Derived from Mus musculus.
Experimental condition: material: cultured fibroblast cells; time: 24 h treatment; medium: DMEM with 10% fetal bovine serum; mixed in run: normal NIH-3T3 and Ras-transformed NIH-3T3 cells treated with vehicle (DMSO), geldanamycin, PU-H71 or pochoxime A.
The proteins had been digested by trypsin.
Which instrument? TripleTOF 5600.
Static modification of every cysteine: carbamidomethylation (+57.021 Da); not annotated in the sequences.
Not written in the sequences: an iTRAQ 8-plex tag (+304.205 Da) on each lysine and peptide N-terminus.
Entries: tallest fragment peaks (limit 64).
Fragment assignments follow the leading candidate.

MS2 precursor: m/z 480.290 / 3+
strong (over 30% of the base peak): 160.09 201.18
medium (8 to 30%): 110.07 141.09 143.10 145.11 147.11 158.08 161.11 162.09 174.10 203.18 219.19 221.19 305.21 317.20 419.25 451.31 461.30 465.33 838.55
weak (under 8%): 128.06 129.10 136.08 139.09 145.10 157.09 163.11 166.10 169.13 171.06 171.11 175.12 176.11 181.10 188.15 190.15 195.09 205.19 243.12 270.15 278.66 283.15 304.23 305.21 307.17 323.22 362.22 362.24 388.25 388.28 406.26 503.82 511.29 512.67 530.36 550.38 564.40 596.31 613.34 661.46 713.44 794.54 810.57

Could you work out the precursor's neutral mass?
That works out to 1437.848 Da: (m/z − 1.00728) × 3.

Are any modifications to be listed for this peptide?
No modification to report.

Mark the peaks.
  110.07 immonium H
  419.25 b1
  305.21 intact tag
  451.31 y1
  307.17 b3 2+
  136.08 immonium Y
  550.38 y2
  278.66 b2 2+
  270.15 b2-NH3 2+
  613.34 b3
  713.44 y3
  596.31 b3-NH3

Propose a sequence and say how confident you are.
1) NHGLYVK	98%

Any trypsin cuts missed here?
None were missed.

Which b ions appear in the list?
b1, b2 and b3.

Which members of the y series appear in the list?
y1, y2 and y3.

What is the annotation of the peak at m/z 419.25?
What appears at m/z 419.25 is b1, namely the first residue (N), charge 1+.